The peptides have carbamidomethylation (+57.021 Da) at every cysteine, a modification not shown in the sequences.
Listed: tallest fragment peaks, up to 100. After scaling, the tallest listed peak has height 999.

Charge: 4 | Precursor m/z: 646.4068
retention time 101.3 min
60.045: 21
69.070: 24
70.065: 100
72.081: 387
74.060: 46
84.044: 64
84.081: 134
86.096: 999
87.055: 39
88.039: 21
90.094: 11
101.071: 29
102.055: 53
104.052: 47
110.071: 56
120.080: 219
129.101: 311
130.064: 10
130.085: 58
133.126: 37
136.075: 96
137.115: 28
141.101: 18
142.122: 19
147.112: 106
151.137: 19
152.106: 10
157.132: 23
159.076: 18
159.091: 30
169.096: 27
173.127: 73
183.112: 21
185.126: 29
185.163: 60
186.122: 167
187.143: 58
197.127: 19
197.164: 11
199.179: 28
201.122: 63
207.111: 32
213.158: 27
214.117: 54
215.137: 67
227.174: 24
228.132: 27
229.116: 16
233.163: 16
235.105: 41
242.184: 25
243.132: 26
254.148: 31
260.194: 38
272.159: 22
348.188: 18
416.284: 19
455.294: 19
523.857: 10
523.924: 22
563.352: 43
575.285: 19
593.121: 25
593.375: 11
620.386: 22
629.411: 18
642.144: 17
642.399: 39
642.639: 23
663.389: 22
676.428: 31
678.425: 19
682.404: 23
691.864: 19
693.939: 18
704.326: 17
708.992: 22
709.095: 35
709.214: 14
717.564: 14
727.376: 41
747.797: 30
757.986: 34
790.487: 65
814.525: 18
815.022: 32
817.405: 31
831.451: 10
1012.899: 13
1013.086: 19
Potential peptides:
1. NVKLTVSNVLKEIKILNIFGVIK	confident
Calculated monoisotopic mass: 2581.5935 Da
Mass error: +1.8 ppm
From protein: Transferrin receptor protein 1 (TFRC, P02786)
Location: 372-394
Taxon: Homo sapiens
Assigned peaks: imm S 60.05, imm V 72.08, y1^2+ 74.06, imm E-H2O 84.04, imm K-NH3 84.08, imm L/I 86.10, a1 87.06, imm E 102.06, imm F 120.08, y1-H2O 129.10, y1-NH3 130.09, y1 147.11, internal TV-CO 173.13, internal TV-H2O 183.11, internal VL-CO 185.16, a2 186.12, internal LT-CO 187.14, internal LT-H2O 197.13, internal IL-CO 199.18, internal TV 201.12, internal VL 213.16, b2 214.12, internal LT 215.14, internal IL 227.17, internal LN 228.13, y2-H2O 242.18, internal EI 243.13, y2 260.19, y4 416.28, b4 455.29, y5 563.35, y21^4+ 593.12, y21^4+ isotope 593.38, y11^2+ 629.41, p-NH3^4+ 642.14, p-NH3^4+ isotope 642.40, b12^2+ 663.39, y6 676.43, y12^2+ 693.94, y20^3+ 747.80, y13^2+ 757.99, y7 790.49, y14^2+ 814.53, y14^2+ isotope 815.02

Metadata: Species sampled: Homo sapiens. Sample conditions: strain: U2OS; material: cells; method: SILAC labelling, Q Exactive. The proteins underwent trypsin digestion. Fragmentation method: HCD.